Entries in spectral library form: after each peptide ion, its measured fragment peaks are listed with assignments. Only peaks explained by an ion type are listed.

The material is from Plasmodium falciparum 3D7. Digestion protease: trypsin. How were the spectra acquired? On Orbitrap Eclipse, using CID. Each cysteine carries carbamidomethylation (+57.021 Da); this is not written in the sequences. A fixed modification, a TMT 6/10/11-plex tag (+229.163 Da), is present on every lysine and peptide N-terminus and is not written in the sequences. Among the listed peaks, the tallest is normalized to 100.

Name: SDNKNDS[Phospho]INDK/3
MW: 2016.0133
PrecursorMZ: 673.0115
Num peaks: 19
230.170 13 whole tag
376.276 45 y1
432.229 37 b2
452.269 5 b4²⁺
491.303 5 y2
509.290 10 b5²⁺
557.798 7 b6-H2O²⁺
566.804 100 b6²⁺
601.315 30 b7-H3PO4²⁺
605.346 12 y3
657.857 15 b8-H3PO4²⁺
714.878 6 b9-H3PO4²⁺
718.430 16 y4
744.415 40 y9-H3PO4²⁺
772.391 59 b10-H3PO4²⁺
787.451 35 y5-H3PO4
793.405 14 y9²⁺
821.380 17 b10²⁺
885.430 15 y5
Match confidence: high

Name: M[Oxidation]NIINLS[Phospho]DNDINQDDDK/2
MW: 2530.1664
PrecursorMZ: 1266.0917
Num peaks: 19
376.276 38 y1
491.303 45 y2
606.330 51 y3
717.418 28 b4
944.545 24 b6
963.459 28 y6
1013.566 24 b7-H3PO4
1076.544 67 y7
1128.594 46 b8-H3PO4
1129.596 47 b8-H3PO4 isotope
1305.615 86 y9
1306.617 100 y9 isotope
1357.664 24 b10-H3PO4
1358.666 35 b10-H3PO4 isotope
1420.643 19 y10
1421.644 30 y10 isotope
1489.663 24 y11-H3PO4
1490.668 31 y11-H3PO4 isotope
1716.792 23 y13-H3PO4
Match confidence: high